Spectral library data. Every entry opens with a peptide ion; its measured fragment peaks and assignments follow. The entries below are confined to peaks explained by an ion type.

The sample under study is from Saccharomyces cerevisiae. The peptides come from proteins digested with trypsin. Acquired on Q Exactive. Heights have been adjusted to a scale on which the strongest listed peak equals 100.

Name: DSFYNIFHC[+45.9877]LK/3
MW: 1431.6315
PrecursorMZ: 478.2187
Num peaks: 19
110.07 10 imm H
120.08 100 imm F
129.10 10 y1-H2O
130.09 11 y1-NH3
136.08 64 imm Y
147.11 12 y1
175.07 38 a2
203.07 12 b2
278.11 20 int. YN
283.14 21 int. FY-CO
287.06 4 int. HC[+45.9877]
311.14 6 int. FY
409.19 12 y3
425.18 4 int. FYN
434.13 9 int. FHC[+45.9877]
546.25 14 y4
693.32 28 y5
806.41 11 y6
920.45 20 y7
Probability correct: 99%

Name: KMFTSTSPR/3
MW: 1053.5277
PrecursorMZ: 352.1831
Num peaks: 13
74.06 46 imm T
84.08 100 imm K-NH3
104.05 7 imm M
120.08 33 imm F
175.12 39 y1
243.12 8 b2-NH3
255.14 17 y2-NH3
272.17 63 y2
359.20 39 y3
407.21 8 b3
460.25 29 y4
490.25 19 b4-H2O
547.28 10 y5
Probability correct: 99%

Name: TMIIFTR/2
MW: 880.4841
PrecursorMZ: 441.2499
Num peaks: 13
74.06 13 a1
86.10 100 imm L/I
120.08 16 imm F
175.12 28 y1
199.18 16 int. II-CO
205.10 76 a2
227.17 6 int. II
233.10 44 b2
346.18 6 b3
406.21 5 y3-NH3
423.23 33 y3
536.32 60 y4
649.40 80 y5
Probability correct: 98%

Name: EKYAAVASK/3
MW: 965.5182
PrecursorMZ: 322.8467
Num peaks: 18
72.08 100 imm V
74.06 11 y1(2+)
84.04 7 imm E-H2O
84.08 51 imm K-NH3
129.10 44 y1-H2O
130.09 28 y1-NH3
136.08 27 imm Y
147.11 43 y1
216.13 9 y2-H2O
234.14 38 y2
240.13 11 b2-H2O
258.14 8 b2
305.18 39 y3
329.18 9 int. AVAS
404.24 18 y4
474.23 11 b4-H2O
492.24 6 b4
545.27 7 b5-H2O
Probability correct: 95%

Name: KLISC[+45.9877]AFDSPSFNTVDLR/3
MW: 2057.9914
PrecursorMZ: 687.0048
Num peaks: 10
175.12 27 y1
288.20 100 y2
403.23 20 y3
502.30 20 y4
662.33 23 b6
717.39 48 y6
864.46 31 y7
924.43 27 b8
1011.46 19 b9
1048.54 36 y9
Probability correct: 99%